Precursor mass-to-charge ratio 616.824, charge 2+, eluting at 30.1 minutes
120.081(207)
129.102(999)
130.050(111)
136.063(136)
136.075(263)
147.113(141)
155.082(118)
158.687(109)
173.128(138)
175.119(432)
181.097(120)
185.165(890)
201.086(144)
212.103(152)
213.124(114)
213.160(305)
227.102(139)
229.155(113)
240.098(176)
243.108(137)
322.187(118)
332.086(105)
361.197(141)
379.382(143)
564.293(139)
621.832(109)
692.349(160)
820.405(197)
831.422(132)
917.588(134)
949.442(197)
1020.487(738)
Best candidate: LVAEQQNQFR
Est. probability: 99%
Formula: C53H85N17O17
Calculated mass: 1231.6309 Da
Intensity explained: 50%
Bonds covered: 7 of 9
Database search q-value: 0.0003
Order not fixed by the main ion series: L1-V2, N7-Q8
Peak annotations:
120.081(207) [immonium F]
129.102(999) [n/a]
130.050(111) [n/a]
136.063(136) [n/a]
136.075(263) [n/a]
147.113(141) [n/a]
155.082(118) [n/a]
158.687(109) [n/a]
173.128(138) [n/a]
175.119(432) [y1]
181.097(120) [n/a]
185.165(890) [a2]
201.086(144) [AE internal]
212.103(152) [n/a]
213.124(114) [n/a]
213.160(305) [b2]
227.102(139) [n/a]
229.155(113) [n/a]
240.098(176) [n/a]
243.108(137) [QN internal]
322.187(118) [y2]
332.086(105) [n/a]
361.197(141) [n/a]
379.382(143) [n/a]
564.293(139) [y4]
621.832(109) [n/a]
692.349(160) [y5]
820.405(197) [y6]
831.422(132) [n/a]
917.588(134) [n/a]
949.442(197) [y7]
1020.487(738) [y8]

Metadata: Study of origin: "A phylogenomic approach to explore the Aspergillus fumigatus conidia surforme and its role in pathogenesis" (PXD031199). Sample details: material: conidial surface peptides (trypsin shaving); medium: potato dextrose agar. Digestion: trypsin. Note that the instrument was Q Exactive HF.